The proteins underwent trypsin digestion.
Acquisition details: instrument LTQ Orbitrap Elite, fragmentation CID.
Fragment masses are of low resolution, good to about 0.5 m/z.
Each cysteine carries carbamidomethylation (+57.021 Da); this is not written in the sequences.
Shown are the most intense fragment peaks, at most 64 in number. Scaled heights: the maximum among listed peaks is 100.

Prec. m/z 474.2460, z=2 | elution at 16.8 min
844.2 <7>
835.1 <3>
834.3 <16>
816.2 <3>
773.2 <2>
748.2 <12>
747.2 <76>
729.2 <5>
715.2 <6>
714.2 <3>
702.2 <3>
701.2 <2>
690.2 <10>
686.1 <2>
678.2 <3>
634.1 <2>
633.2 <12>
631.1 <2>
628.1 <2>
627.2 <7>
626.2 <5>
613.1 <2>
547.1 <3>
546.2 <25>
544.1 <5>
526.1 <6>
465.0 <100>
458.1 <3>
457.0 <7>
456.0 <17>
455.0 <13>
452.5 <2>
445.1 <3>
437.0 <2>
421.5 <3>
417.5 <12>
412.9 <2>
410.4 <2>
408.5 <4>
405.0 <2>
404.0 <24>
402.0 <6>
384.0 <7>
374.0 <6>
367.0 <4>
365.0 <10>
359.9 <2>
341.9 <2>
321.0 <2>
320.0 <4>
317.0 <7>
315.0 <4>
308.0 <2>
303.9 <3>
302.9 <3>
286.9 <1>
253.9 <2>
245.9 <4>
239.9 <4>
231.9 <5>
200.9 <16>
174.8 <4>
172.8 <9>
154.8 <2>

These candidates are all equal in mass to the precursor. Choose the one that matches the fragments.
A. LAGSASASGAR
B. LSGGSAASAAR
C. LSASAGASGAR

Candidate B. Series b and y, matched ions: 7 for A, 18 for B and 10 for C.

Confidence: 99%
Peak annotations: 465.0: p-H2O²⁺; 747.2: y9; 546.2: y6; 404.0: y4; 456.0: b6-NH3; 834.3: y10; 200.9: b2; 455.0: b6-H2O; 633.2: y7; 748.2: y9 13C; 417.5: y10²⁺; 365.0: y9-H2O²⁺; 690.2: y8; 172.8: a2; 384.0: b5-H2O; 317.0: y3; 457.0: b6-NH3 13C; 526.1: b7-H2O; 402.0: b5; 544.1: b7; 729.2: y9-H2O; 239.9: b3-H2O; 315.0: b4; 245.9: y2; 174.8: y1; 547.1: y6 13C; 702.2: b9; 445.1: a6; 816.2: y10-H2O; 835.1: y10 13C; 613.1: b8-H2O; 634.1: y7 13C; 631.1: b8; 773.2: b10; 405.0: y4 13C